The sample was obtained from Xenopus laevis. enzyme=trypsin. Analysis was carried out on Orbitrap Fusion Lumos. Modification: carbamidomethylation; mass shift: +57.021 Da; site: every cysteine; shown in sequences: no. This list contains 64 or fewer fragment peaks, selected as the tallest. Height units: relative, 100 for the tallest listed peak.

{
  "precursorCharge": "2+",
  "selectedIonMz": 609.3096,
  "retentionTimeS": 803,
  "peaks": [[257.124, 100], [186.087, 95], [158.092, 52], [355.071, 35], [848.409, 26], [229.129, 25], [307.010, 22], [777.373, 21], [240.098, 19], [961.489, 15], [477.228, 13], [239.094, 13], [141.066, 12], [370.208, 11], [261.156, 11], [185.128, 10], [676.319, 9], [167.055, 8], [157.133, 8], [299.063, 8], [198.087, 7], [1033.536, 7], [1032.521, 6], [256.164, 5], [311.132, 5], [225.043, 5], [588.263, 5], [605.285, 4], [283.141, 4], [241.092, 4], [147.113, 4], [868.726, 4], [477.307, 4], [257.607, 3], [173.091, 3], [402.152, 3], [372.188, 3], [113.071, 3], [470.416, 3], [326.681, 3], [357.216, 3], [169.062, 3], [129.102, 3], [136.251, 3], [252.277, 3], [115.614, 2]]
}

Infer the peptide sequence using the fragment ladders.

The precursor appears at m/z 609.3096 with charge 2+; its neutral mass is 1216.605 Da.

y series | from C-terminus | start H2O + H+ (19.018):
y1 147.113: +128.095 = K
y2 261.156: +114.043 = N
y4 477.228: +216.072 = a gap consistent with D + T, or E + S
y5 605.285: +128.057 = Q
y6 676.319: +71.034 = A
y7 777.373: +101.054 = T
y8 848.409: +71.036 = A
y9 961.489: +113.080 = L/I
y10 1032.521: +71.032 = A
Remainder from the last y ion to MH+: 185.09 = a gap consistent with A + N, or G + Q

The b ladder begins at 1.007 (a proton) and is read from the N-terminus:
b2 186.087: +185.080 = a gap consistent with A + N, or G + Q
b3 257.124: +71.037 = A
b4 370.208: +113.084 = L/I

What the steps support is [gap 185.080]ALATAQ[gap 216.072]NK; they leave the rest open. L = Leu or Ile.

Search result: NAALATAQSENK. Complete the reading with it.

185.080 = NA (calculated 185.080)
216.072 = SE (calculated 216.075)
Total: 1216.605 Da calculated, 1216.605 Da from the precursor.

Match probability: 99%
Assignments:
129.102 y1-H2O
147.113 y1
157.133 internal-AL-CO
158.092 a2
169.062 b2-NH3
173.091 internal-AT
185.128 internal-AL
186.087 b2
229.129 a3
240.098 b3-NH3
256.164 internal-AAL
257.124 b3
261.156 y2
370.208 b4
372.188 y3-H2O
477.228 y4
588.263 y5-NH3
605.285 y5
676.319 y6
777.373 y7
848.409 y8
961.489 y9
1032.521 y10